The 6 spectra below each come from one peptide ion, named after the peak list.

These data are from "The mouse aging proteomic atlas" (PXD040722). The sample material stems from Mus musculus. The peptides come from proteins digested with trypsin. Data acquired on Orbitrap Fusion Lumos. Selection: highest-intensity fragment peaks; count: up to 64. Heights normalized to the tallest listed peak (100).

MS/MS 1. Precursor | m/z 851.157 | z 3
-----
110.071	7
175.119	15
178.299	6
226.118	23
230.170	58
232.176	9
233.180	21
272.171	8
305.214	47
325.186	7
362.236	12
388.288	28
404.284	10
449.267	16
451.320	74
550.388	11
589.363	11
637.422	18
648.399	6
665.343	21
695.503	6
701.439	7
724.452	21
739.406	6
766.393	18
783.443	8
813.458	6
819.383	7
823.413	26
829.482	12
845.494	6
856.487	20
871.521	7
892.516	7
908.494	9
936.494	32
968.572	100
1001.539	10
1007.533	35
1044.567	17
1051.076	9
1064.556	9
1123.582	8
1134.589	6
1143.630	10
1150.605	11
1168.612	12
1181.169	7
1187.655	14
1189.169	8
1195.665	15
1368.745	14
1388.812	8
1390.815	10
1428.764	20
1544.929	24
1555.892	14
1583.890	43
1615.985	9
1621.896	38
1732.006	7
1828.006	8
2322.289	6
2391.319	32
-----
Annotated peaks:
* 451.32 = y1 +K[TMTpro]
* 550.39 = y2 +V
* 637.42 = y3 +S
* 724.45 = y4 +S
* 871.52 = y5 +F
* 968.57 = y6 +P
* 1544.93 = y9 +GSK[TMTpro]
* 362.24 = b1 +[TMTpro]-G
* 449.27 = b2 +S
* 665.34 = b4 +SE
* 766.39 = b5 +T
* 823.41 = b6 +G
* 936.49 = b7 +L
* 1007.53 = b8 +A
* 1064.56 = b9 +G
* 1583.89 = b11 +SK[TMTpro]
* 1828.01 = b13 +PF
* 1001.54 = b15++ +SS
* 1051.08 = b16++ +V
* 783.44 = b11-H2O++
* 1555.89 = a11
* 648.40 = AGSK[TMTpro] internal
* 305.21 = intact tag
Hits:
- [TMTpro]-GSSETGLAGSK[TMTpro]PFSSVK[TMTpro] (0.99)

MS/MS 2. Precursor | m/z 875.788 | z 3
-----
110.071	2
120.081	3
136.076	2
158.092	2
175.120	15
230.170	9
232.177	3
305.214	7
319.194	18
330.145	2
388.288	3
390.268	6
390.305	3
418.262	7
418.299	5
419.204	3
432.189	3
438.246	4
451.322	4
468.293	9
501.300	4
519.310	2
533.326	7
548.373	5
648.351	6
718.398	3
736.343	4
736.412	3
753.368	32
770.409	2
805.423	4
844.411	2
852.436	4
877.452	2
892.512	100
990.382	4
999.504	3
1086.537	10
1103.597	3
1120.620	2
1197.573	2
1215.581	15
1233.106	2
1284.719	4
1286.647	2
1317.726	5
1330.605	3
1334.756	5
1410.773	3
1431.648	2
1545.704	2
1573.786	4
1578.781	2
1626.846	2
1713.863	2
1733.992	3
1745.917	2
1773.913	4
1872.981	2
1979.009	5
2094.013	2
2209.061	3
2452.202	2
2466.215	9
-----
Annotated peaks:
* 175.12 = y1 +R
* 753.37 = y6
* 852.44 = y7 +V
* 999.50 = y8 +F
* 1086.54 = y9 +S
* 1215.58 = y10 +E
* 1330.61 = y11 +D
* 1431.65 = y12 +T
* 1545.70 = y13 +N
* 418.30 = b1 +[TMTpro]-L
* 533.33 = b2 +D
* 648.35 = b3 +D
* 1410.77 = b7
* 770.41 = b8++ +E
* 1626.85 = b9 +S
* 1773.91 = b10 +F
* 1872.98 = b11 +V
* 158.09 = y1-NH3
* 419.20 = y3-NH3
* 736.34 = y6-NH3
* 1197.57 = y10-H2O
* 390.31 = a1
* 1745.92 = a10
* 432.19 = PGYN internal
* 120.08 = imm. F
* 136.08 = imm. Y
* 305.21 = intact tag
Hits:
- [TMTpro]-LDDK[TMTpro]NTDESFVPGYNFR (0.99)

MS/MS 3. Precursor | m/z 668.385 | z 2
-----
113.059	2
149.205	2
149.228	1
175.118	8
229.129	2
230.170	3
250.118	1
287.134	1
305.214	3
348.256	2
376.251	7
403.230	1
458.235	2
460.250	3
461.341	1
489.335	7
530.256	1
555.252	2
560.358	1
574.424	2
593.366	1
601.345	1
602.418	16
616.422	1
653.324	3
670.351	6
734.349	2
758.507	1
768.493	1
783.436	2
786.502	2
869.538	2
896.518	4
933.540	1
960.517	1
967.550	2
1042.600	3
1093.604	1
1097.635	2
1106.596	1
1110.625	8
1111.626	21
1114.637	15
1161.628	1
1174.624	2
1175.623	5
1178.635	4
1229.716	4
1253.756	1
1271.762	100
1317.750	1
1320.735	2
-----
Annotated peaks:
* 175.12 = y1 +R
* 403.23 = y3 +VE
* 734.35 = y6 +PSM[Oxidation]
* 960.52 = y8 +LL
* 376.25 = b1 +[TMTpro]-A
* 489.34 = b2 +L
* 602.42 = b3 +L
* 786.50 = b5 +PS
* 933.54 = b6 +M[Oxidation]
* 287.13 = y2-NH3
* 670.35 = y6-CH4SO
* 783.44 = y7-CH4SO
* 896.52 = y8-CH4SO
* 768.49 = b5-H2O
* 869.54 = b6-CH4SO
* 348.26 = a1
* 461.34 = a2
* 574.42 = a3
* 758.51 = a5
* 305.21 = intact tag
Hits:
- [TMTpro]-ALLPSM[Oxidation]VER (0.99)

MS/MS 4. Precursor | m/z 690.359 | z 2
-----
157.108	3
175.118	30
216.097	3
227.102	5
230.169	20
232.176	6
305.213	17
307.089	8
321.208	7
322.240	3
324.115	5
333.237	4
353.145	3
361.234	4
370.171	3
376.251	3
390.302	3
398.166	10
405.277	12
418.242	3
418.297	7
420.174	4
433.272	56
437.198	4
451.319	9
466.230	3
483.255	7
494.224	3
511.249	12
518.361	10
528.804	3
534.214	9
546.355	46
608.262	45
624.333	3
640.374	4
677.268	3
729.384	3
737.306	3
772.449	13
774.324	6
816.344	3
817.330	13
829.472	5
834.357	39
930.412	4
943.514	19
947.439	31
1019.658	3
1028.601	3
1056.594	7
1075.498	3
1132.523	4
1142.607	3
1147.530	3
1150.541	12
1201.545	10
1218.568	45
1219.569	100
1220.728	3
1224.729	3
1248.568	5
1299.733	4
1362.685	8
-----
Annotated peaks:
* 175.12 = y1 +R
* 324.12 = y2 +C[+45.9877]
* 437.20 = y3 +I
* 608.26 = y5 +GN
* 737.31 = y6 +E
* 834.36 = y7 +P
* 947.44 = y8 +L
* 433.27 = b1 +[+304.2071]-Q
* 546.36 = b2 +L
* 772.45 = b4 +PE
* 829.47 = b5 +G
* 943.51 = b6 +N
* 1056.59 = b7 +I
* 157.11 = y1-H2O
* 307.09 = y2-NH3
* 420.17 = y3-NH3
* 534.21 = y4-NH3
* 816.34 = y7-H2O
* 817.33 = y7-NH3
* 930.41 = y8-NH3
* 405.28 = a1
* 518.36 = a2
* 1028.60 = a7
* 227.10 = PE internal
* 398.17 = PEGN internal
* 511.25 = PEGNI internal
* 305.21 = intact tag
Hits:
- [+304.2071]-QLPEGNIC[+45.9877]R (0.90)

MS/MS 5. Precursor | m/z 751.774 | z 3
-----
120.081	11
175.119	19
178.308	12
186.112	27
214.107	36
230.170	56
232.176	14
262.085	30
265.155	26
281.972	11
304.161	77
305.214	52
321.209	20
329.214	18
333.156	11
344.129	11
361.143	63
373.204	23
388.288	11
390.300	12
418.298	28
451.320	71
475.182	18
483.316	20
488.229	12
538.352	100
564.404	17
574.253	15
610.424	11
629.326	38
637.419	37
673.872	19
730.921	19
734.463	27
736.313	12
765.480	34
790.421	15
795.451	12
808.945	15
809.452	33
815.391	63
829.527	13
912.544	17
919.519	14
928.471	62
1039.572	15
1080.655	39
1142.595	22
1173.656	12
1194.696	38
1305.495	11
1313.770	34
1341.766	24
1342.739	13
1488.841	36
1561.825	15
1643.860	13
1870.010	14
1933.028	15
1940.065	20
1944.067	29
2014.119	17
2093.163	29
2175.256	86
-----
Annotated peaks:
* 451.32 = y1 +K[TMTpro]
* 538.35 = y2 +S
* 637.42 = y3 +V
* 765.48 = y4 +Q
* 912.54 = y5 +F
* 1173.66 = y7 +NF
* 418.30 = b1 +[TMTpro]-L
* 483.32 = b3++ +K[TMTpro]D
* 1080.66 = b4 +D
* 1194.70 = b5 +N
* 1341.77 = b6 +F
* 1488.84 = b7 +F
* 808.95 = b8++ +Q
* 390.30 = a1
* 1313.77 = a6
* 120.08 = imm. F
* 305.21 = intact tag
Hits:
- [TMTpro]-LK[TMTpro]DDNFFQVSK[TMTpro] (0.99)

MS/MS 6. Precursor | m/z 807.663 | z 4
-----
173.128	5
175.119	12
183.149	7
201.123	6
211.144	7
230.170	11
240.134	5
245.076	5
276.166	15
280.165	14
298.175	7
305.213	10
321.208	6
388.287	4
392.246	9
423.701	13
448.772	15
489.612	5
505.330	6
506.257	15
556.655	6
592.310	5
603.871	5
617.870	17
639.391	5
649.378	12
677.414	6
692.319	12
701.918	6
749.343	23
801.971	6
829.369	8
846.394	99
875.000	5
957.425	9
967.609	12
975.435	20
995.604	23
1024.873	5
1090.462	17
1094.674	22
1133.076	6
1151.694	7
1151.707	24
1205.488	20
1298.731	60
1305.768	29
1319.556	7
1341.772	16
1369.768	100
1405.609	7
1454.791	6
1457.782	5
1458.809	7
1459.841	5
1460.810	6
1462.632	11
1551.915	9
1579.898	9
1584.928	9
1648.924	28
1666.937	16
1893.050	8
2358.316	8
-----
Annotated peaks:
* 175.12 = y1 +R
* 276.17 = y2 +T
* 506.26 = y4 +TE
* 692.32 = y6 +GE
* 749.34 = y7 +G
* 846.39 = y8 +P
* 423.70 = y8++
* 975.44 = y9 +E
* 1090.46 = y10 +D
* 1205.49 = y11 +D
* 1405.61 = y13 +SL
* 1462.63 = y14 +G
* 448.77 = b5++
* 995.60 = b6 +V
* 1094.67 = b7 +V
* 1151.69 = b8 +G
* 1298.73 = b9 +M[Oxidation]
* 1369.77 = b10 +A
* 489.61 = b11+++ +P
* 1579.90 = b12 +L
* 1666.94 = b13 +S
* 829.37 = y8-NH3
* 957.43 = y9-H2O
* 1305.77 = b10-CH4SO
* 1648.92 = b13-H2O
* 875.00 = b14-NH3++
* 967.61 = a6
* 1341.77 = a10
* 1551.92 = a12
* 173.13 = LS-CO internal
* 183.15 = PL-CO internal
* 201.12 = LS internal
* 211.14 = PL internal
* 245.08 = DE internal
* 280.17 = PLS-H2O internal
* 298.18 = PLS internal
* 305.21 = intact tag
Hits:
- [TMTpro]-RLGQHVVGM[Oxidation]APLSVGSLDDEPGGETETR (0.99)